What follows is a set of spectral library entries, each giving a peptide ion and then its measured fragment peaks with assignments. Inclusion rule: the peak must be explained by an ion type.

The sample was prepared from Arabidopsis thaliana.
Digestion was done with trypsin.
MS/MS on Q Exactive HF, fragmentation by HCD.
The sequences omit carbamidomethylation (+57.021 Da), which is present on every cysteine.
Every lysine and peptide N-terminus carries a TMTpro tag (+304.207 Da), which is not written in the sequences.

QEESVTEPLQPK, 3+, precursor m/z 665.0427
-----
(101.071, 11.5) (immonium Q)
(102.055, 25.6) (immonium E)
(274.689, 8.9) (y(2)²⁺)
(305.214, 31.7) (tag ion)
(433.273, 10.8) (b(1))
(451.319, 100.0) (y(1))
(548.372, 84.3) (y(2))
(562.313, 9.2) (b(2))
(659.404, 10.0) (y(3)-NH3)
(691.357, 17.6) (b(3))
(760.380, 10.7) (b(4)-H2O)
(778.389, 24.6) (b(4))
(877.456, 12.1) (b(5))
(960.492, 8.2) (b(6)-H2O)
(1107.545, 12.6) (b(7))
-----
Confidence: very high

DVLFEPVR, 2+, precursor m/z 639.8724
-----
(102.056, 32.0) (immonium E)
(112.087, 13.1) (immonium R-NH3)
(120.081, 61.7) (immonium F)
(158.093, 18.8) (y(1)-NH3)
(175.119, 100.0) (y(1))
(305.215, 46.1) (tag ion)
(354.214, 33.3) (y(3)-NH3)
(371.241, 59.2) (y(3))
(420.241, 24.4) (b(1))
(519.310, 18.6) (b(2))
(632.394, 23.3) (b(3))
(779.465, 12.4) (b(4))
(859.503, 59.7) (y(7))
(908.504, 13.1) (b(5))
-----
Confidence: very high